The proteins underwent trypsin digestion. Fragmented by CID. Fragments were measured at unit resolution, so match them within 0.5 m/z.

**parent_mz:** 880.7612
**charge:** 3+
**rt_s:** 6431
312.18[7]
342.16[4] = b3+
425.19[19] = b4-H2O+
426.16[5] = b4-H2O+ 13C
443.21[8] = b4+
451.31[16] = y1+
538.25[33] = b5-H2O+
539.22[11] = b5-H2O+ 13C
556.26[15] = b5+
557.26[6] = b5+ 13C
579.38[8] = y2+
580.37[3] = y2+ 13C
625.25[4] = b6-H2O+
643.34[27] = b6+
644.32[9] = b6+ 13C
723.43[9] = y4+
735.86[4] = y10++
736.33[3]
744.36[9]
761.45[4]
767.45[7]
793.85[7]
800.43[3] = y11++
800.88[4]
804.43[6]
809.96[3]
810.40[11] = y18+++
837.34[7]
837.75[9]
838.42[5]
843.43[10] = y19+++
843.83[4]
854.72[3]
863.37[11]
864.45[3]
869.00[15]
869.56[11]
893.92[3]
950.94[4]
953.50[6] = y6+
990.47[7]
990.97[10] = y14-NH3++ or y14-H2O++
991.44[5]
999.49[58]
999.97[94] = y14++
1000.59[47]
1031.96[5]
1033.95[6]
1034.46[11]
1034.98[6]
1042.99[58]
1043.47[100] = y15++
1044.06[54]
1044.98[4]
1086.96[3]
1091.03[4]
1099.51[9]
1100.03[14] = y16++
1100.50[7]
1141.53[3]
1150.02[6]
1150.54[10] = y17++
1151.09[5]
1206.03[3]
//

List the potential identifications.
[+42.0106]-AVETLSPDWEFDRVDDGSQK[+304.2071], 0.99

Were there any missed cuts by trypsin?
1; cleavage was missed after R13.

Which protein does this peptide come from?
WASH complex subunit 4 (WASHC4, Q2M389), residues 2 to 21.

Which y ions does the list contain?
y1, y2, y4, y6, y10, y11, y14, y15, y16, y17, y18 and y19.

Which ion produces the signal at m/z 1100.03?
Ion y16++ is the peak at m/z 1100.03: the last 16 residues (LSPDWEFDRVDDGSQK), charge 2+.